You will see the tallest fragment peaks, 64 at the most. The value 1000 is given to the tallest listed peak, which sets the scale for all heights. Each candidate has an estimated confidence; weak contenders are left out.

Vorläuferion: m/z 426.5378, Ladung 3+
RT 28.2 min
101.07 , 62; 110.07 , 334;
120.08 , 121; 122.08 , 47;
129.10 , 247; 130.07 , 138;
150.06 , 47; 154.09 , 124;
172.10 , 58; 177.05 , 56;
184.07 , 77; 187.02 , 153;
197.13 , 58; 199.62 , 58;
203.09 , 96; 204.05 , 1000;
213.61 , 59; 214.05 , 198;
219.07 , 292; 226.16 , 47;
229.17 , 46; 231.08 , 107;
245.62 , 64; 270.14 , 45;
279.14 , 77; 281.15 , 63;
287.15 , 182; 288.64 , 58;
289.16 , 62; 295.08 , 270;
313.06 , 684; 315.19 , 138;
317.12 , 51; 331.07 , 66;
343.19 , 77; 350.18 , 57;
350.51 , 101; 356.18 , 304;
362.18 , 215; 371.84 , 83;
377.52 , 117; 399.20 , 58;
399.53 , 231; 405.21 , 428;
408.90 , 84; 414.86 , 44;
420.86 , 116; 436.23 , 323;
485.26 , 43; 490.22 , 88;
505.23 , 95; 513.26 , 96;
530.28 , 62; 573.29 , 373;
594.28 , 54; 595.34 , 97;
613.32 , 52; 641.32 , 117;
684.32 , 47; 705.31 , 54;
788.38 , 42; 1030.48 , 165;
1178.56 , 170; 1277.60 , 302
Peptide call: RWM(ox)SQHNRF
Certainty: 0.99
Precursor error: +2.5 ppm | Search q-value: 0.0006 | Protein: Platelet-activating factor acetylhydrolase IB subunit alpha2 (PAFAH1B2, P68402) | Protein positions: 23-31 | Organism: Homo sapiens | Stretches of unproven order: R1-W2, S4-Q5, N7-F9
Fragment matches:
101.07 → imm(Q)
110.07 → imm(H)
120.08 → imm(F)
172.10 → b2 2+
245.62 → b3 2+
287.15 → y4 2+
315.19 → a2
343.19 → b2
405.21 → precursor-CH4SO 3+
420.86 → precursor-NH3 3+
436.23 → y3
490.22 → b3
513.26 → b4-CH4SO
573.29 → y4
641.32 → b5-CH4SO
684.32 → y5-NH3
705.31 → b5
788.38 → y6
1277.60 → precursor

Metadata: Derived from Homo sapiens. Sample conditions: extract: MHC class I immunoprecipitated peptides. No protease was used to prepare these peptides. The spectra were recorded on orbitrap.